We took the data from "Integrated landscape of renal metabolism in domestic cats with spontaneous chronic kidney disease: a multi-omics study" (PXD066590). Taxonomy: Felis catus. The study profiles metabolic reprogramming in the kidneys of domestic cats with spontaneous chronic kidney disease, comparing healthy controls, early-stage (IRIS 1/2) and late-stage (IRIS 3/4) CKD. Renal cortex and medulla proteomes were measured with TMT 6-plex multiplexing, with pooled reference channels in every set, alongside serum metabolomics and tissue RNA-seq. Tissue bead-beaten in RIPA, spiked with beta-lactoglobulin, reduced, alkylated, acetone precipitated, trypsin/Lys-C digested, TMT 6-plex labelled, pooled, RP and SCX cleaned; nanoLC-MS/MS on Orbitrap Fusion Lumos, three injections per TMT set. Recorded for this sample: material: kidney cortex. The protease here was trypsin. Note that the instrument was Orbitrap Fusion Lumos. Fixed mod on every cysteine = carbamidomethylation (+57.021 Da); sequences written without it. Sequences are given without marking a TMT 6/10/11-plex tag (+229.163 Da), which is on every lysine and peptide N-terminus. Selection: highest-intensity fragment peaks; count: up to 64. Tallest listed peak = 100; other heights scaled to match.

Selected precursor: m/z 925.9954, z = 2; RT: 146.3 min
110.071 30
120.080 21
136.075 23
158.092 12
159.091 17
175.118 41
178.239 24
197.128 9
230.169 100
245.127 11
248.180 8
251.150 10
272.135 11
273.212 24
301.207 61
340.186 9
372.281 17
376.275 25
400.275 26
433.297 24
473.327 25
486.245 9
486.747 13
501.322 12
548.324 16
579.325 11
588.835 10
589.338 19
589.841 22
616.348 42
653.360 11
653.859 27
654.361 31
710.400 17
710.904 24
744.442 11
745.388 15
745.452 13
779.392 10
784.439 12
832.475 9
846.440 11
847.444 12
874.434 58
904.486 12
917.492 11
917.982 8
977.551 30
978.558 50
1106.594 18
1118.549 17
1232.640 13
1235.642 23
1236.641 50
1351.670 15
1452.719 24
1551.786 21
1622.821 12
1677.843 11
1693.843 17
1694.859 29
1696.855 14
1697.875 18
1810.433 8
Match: AVTDEEPFLIFANR
Conf.: 99%
Elemental formula: C82[13C]4H132N19[15N]O25; Bond coverage: 8 of 13; Source protein: EGF-like domain-containing protein (LRP1, A0ABI7YCZ1); Location: 3023-3036; Neutral mass: 1849.976 Da
Fragment annotation: [(230.169, "whole tag"), (301.207, "b(1)"), (874.434, "b(6)"), (616.348, "b(4)"), (175.118, "y(1)"), (977.551, "y(8)"), (400.275, "b(2)"), (473.327, "a(3)"), (273.212, "a(1)"), (1235.642, "y(10)"), (120.080, "imm. F"), (1106.594, "y(9)"), (1118.549, "b(8)"), (372.281, "a(2)"), (745.388, "b(5)"), (501.322, "b(3)"), (847.444, "a(6) M+1"), (158.092, "y(1)-NH3"), (846.440, "a(6)"), (917.492, "precursor-NH3++"), (272.135, "y(2)-NH3")]